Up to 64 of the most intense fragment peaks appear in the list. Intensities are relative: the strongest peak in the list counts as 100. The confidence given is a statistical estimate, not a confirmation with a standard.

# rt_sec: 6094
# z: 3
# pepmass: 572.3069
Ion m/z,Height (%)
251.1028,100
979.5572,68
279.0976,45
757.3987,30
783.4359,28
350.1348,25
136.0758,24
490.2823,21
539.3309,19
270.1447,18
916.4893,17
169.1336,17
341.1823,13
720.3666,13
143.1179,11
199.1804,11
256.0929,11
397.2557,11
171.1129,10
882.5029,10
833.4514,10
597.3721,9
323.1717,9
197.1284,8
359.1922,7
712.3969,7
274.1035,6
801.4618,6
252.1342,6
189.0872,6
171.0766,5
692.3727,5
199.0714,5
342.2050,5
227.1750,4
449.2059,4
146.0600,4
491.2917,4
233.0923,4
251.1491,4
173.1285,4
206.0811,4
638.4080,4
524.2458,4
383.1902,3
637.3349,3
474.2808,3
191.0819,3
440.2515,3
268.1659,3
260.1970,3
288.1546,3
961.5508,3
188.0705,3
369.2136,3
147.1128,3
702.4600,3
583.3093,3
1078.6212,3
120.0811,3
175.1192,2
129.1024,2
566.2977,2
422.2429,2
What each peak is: 129.1024 -> y1-H2O+ | 136.0758 -> Y immonium | 143.1179 -> internal-AV-CO | 147.1128 -> y1+ | 169.1336 -> internal-VP-CO | 171.0766 -> internal-ST-H2O | 171.1129 -> internal-AV | 189.0872 -> internal-ST | 197.1284 -> internal-VP | 251.1028 -> a2+ | 251.1491 -> internal-LH | 256.0929 -> internal-ADS-H2O | 260.1970 -> y2+ | 268.1659 -> internal-PVA | 270.1447 -> internal-VST-H2O | 274.1035 -> internal-ADS | 279.0976 -> b2+ | 288.1546 -> internal-VST | 350.1348 -> b3+ | 359.1922 -> internal-AVST | 383.1902 -> internal-PVAD | 397.2557 -> y3+ | 449.2059 -> b4+ | 490.2823 -> y9++ | 566.2977 -> p-H2O+++ | 583.3093 -> internal-PVADSL | 597.3721 -> y5+ | 712.3969 -> y6+ | 783.4359 -> y7+ | 882.5029 -> y8+ | 961.5508 -> y9-H2O+ | 979.5572 -> y9+ | 1078.6212 -> y10+
First choice: DYAVSTVPVADSLHLK
How sure: confident
Could also be: none
Molecular formula: C77H123N19O25
Calculated mass: 1713.8938 Da
Precursor error: +3.0 ppm
Intensity explained: 70%
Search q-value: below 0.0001
From protein: N(G),N(G)-dimethylarginine dimethylaminohydrolase 1 (Ddah1, Q9CWS0)
Organism: Mus musculus
Observed mass: 1713.899 Da
Order not fixed by the main ion series: D1-Y2, S5-T6, S12-L13
Looks chimeric with: LLDYVPIGPR, charge 2, m/z 571.83; its peaks: 175.1192 -> y1+ | 227.1750 -> b2+ | 342.2050 -> b3+ | 539.3309 -> y5+ | 801.4618 -> y7+ | 916.4893 -> y8+

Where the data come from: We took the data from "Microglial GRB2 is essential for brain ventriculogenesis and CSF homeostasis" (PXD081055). The specimen is from Mus musculus. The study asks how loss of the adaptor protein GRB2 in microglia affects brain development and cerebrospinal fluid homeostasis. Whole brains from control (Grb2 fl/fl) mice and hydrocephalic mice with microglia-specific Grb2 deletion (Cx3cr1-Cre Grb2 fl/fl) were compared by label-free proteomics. Sample conditions: material: whole brain; genotype: wild type (Grb2 fl/fl control). The digestion used trypsin. The spectra come from Q Exactive Plus, and fragmentation was by HCD.